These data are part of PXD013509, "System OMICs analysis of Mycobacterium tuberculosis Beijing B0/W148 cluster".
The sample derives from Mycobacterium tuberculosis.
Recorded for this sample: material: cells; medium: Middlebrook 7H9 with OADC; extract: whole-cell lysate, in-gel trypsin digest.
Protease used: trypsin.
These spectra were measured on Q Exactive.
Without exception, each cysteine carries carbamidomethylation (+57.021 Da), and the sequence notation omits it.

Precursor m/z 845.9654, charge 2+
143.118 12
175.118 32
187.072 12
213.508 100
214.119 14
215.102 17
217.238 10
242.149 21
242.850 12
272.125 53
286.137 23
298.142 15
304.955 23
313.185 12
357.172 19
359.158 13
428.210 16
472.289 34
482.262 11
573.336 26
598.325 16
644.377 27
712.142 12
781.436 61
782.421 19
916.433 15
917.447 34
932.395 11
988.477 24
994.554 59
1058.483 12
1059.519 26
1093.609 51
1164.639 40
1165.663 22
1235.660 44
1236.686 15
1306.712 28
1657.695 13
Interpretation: VDGLAAAVNVHATPTVR
Match probability: 99%
Mods: none
Matched intensity: 49%
Cleavages seen: 11 of 16
Measured neutral mass: 1689.916 Da
Order not shown by the fragments: V1-D2, N9-V10, P14-V16
Fragment ions:
143.118 12 n/a
175.118 32 y1+
187.072 12 n/a
213.508 100 n/a
214.119 14 internal VN
215.102 17 b2+
217.238 10 n/a
242.149 21 internal GLA
242.850 12 n/a
272.125 53 b3+
286.137 23 n/a
298.142 15 n/a
304.955 23 n/a
313.185 12 internal VNV
357.172 19 n/a
359.158 13 n/a
428.210 16 n/a
472.289 34 y4+
482.262 11 n/a
573.336 26 y5+
598.325 16 b7+
644.377 27 y6+
712.142 12 n/a
781.436 61 y7+
782.421 19 n/a
916.433 15 n/a
917.447 34 n/a
932.395 11 n/a
988.477 24 n/a
994.554 59 y9+
1058.483 12 n/a
1059.519 26 n/a
1093.609 51 y10+
1164.639 40 y11+
1165.663 22 n/a
1235.660 44 n/a
1236.686 15 n/a
1306.712 28 y13+
1657.695 13 n/a